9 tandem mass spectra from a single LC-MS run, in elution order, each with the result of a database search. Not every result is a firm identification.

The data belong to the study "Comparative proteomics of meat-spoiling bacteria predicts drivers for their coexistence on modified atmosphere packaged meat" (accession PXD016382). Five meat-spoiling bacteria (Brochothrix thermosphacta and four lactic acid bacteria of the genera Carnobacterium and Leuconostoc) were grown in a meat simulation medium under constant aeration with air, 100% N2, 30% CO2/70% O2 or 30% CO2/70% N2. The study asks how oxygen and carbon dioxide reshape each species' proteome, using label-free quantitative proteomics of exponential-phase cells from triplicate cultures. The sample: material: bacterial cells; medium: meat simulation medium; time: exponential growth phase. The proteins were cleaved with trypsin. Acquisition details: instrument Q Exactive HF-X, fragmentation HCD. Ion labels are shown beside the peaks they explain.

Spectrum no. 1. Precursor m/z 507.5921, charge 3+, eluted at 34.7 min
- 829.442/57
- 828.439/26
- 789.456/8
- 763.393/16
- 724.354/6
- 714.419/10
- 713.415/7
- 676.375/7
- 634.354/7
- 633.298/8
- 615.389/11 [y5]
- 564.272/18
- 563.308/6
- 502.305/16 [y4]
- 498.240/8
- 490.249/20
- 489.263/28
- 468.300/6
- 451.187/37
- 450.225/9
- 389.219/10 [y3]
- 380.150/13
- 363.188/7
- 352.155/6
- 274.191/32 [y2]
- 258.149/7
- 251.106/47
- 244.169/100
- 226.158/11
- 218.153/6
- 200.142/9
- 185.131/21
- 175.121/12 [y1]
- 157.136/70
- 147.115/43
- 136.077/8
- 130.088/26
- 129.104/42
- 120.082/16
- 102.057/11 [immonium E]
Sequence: KM[Oxidation]SNEN[Deamidated]GQIIDVR [weak]; KM[Oxidation]SN[Deamidated]ENGQIIDVR [very weak]

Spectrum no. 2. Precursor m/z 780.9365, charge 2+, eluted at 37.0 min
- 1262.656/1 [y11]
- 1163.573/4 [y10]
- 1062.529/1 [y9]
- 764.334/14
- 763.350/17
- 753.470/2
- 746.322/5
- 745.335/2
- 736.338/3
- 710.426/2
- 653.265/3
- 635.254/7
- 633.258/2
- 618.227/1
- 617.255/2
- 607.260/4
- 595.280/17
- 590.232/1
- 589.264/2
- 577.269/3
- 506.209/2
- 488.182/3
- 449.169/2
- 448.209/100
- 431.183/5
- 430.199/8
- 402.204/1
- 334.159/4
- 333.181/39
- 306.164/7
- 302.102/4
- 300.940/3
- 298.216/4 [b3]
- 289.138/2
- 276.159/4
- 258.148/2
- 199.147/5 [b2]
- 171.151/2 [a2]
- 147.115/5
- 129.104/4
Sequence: VVVVTTNSQTQIDR with an M+1 precursor [very weak]; VVVVTTDSQTQINR with an M+1 precursor [very weak]
The evidence is split between these peptides.

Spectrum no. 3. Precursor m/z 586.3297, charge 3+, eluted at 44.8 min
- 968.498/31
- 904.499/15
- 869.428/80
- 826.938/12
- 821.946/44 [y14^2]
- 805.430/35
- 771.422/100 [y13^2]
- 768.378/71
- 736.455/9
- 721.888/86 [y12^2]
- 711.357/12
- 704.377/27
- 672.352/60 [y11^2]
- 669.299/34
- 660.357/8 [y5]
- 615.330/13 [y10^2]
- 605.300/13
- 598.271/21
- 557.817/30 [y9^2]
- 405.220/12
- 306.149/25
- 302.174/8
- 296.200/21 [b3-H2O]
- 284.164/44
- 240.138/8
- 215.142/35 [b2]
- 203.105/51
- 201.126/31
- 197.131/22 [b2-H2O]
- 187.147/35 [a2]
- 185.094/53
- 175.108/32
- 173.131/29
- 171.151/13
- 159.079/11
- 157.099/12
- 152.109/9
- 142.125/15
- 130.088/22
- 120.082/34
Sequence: LTVVNDQLGRPTWTR with an M+1 precursor [very strong]
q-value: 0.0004
Order not shown by the fragments: Q7-R10, P11-R15

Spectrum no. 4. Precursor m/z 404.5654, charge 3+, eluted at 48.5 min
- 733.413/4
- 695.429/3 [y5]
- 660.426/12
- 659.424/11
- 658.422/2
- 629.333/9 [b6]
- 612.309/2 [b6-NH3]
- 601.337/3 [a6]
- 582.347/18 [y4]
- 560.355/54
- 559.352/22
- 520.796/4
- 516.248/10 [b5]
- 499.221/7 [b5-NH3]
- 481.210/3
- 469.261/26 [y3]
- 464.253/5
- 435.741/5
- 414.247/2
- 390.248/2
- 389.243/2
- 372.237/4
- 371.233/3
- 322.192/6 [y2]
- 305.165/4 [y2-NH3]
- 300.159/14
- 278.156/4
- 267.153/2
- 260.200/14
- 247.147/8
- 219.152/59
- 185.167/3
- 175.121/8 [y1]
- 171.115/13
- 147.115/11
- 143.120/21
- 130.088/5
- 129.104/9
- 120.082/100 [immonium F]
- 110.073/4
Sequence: KGDSQILFFR with an M+1 precursor [very strong]
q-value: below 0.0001
From protein: Cytochrome ubiquinol oxidase subunit I (KII88_06985, A0AB35G0G5)
Order not shown by the fragments: K1-Q5

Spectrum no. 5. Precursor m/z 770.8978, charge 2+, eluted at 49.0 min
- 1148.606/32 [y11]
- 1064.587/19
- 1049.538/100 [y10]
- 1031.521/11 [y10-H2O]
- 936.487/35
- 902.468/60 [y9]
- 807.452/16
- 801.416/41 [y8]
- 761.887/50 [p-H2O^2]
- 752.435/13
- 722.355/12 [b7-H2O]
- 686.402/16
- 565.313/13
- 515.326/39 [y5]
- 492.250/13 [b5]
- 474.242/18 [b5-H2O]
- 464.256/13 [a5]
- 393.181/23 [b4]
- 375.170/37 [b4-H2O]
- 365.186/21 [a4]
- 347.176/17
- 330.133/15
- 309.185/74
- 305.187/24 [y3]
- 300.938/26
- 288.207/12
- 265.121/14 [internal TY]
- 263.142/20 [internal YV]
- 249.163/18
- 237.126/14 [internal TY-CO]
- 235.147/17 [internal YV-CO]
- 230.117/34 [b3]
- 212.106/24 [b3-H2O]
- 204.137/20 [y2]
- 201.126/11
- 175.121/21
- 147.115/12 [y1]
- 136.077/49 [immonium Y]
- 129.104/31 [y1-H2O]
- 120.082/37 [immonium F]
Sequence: GATYVFTN[Deamidated]GNPITGK [strong]
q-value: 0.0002
Order not shown by the fragments: G1-T3, N8-N10, P11-I12

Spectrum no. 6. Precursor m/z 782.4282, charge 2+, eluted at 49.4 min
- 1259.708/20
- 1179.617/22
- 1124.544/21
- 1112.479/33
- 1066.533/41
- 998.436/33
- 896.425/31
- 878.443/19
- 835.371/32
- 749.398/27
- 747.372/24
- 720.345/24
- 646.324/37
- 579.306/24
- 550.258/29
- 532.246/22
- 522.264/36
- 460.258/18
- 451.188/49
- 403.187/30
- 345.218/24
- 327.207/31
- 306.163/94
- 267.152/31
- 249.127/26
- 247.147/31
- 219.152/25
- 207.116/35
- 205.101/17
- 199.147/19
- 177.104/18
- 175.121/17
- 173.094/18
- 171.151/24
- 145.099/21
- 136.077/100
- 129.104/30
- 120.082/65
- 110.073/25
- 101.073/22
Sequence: no reliable match

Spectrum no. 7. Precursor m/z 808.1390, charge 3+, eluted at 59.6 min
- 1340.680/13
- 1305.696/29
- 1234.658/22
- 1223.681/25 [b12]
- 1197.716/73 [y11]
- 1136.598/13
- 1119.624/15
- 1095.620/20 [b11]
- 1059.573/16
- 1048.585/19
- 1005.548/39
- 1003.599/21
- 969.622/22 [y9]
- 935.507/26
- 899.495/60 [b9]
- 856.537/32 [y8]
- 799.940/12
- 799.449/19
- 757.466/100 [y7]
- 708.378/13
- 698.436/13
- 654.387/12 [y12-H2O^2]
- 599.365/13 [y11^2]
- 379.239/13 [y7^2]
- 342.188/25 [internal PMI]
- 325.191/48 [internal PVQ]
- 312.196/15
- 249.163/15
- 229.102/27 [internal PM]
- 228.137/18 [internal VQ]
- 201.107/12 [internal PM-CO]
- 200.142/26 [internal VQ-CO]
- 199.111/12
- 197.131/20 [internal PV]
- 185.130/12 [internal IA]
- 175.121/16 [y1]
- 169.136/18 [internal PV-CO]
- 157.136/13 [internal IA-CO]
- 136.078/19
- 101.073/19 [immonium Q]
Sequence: KEIAAESGLPVQPMIVPISALTR with an M+2 precursor [strong]
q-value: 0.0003
Order not shown by the fragments: K1-L9, P10-V11, P13-M14, P17-T22

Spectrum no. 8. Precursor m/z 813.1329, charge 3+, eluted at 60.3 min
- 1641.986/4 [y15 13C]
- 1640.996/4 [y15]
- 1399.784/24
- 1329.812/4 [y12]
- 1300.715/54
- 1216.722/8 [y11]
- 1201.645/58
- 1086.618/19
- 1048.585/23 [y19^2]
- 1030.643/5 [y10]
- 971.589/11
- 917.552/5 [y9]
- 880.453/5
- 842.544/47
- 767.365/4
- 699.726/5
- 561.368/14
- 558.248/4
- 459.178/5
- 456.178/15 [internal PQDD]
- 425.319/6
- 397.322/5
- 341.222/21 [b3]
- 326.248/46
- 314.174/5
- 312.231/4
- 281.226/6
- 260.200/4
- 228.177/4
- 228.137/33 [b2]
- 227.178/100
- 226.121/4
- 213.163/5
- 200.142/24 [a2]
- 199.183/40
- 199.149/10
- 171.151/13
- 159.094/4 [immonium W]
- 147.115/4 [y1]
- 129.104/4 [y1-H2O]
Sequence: NLIPQDDPTLLWINSGVATLKK with an M+1 precursor [strong]
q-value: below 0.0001
Order not shown by the fragments: N1-L2, P4-D7, P8-L10, N14-K21

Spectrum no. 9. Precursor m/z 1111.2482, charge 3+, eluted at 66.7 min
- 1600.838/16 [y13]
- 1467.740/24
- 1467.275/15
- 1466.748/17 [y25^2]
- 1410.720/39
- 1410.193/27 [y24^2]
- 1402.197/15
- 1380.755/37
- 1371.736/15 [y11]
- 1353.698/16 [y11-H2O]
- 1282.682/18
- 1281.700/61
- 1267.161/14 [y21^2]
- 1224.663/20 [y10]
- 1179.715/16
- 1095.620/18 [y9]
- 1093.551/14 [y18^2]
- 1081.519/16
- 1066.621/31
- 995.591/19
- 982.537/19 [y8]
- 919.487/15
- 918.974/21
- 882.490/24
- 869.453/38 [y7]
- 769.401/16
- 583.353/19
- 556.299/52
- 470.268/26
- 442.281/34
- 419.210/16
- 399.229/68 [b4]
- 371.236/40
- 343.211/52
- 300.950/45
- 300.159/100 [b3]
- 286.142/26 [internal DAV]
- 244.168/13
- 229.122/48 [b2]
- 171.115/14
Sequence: IDAVINGDTFVDEIDLTQFELISQQLHEK with an M+1 precursor [strong]
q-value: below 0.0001
From protein: Dihydrofolate reductase (KII88_07725, A0AB35G159)
Order not shown by the fragments: I1-D2, N6-D8, T9-V11, D12-L16, T17-Q18, S23-K29